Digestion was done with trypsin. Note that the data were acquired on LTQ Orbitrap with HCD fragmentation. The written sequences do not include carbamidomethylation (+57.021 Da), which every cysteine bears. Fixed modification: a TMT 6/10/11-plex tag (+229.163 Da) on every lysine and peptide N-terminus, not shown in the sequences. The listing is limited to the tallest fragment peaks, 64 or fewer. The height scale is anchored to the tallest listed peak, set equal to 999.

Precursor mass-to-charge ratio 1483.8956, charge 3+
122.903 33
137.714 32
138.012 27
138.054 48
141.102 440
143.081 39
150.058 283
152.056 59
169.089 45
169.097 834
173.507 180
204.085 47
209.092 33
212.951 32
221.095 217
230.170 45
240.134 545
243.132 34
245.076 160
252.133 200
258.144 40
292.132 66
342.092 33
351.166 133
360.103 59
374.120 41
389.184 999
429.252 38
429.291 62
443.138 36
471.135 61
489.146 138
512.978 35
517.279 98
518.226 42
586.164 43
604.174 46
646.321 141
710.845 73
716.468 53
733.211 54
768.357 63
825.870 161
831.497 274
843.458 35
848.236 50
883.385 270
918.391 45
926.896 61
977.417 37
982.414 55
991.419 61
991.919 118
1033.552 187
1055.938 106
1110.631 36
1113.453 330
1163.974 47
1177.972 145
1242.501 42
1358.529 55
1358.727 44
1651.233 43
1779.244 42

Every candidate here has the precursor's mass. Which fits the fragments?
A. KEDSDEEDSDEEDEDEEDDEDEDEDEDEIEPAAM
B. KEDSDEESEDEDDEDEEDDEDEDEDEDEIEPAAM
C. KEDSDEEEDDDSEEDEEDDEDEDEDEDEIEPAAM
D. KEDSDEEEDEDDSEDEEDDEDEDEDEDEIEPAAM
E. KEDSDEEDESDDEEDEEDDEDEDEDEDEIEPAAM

(C)

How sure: 0.99
Fragment annotation: 141.102 -> PA-CO internal, 143.081 -> AA internal, 150.058 -> y1, 169.097 -> PA internal, 221.095 -> y2, 230.170 -> tag ion, 240.134 -> PAA internal, 243.132 -> EI internal, 245.076 -> ED internal, 292.132 -> y3, 342.092 -> EDD-H2O internal, 360.103 -> EDD internal, 374.120 -> DEE internal, 389.184 -> y4, 489.146 -> EEDD internal, 517.279 -> b5 2+, 518.226 -> y5, 646.321 -> b7 2+, 710.845 -> b8 2+, 716.468 -> b2, 768.357 -> b9 2+, 825.870 -> b10 2+, 831.497 -> b3, 883.385 -> b11 2+, 918.391 -> b12-NH3 2+, 926.896 -> b12 2+, 982.414 -> b13-H2O 2+, 991.419 -> b13 2+, 991.919 -> b13 2+ 13C, 1033.552 -> b5, 1055.938 -> b14 2+, 1113.453 -> b15 2+, 1177.972 -> b16 2+, 1242.501 -> b17 2+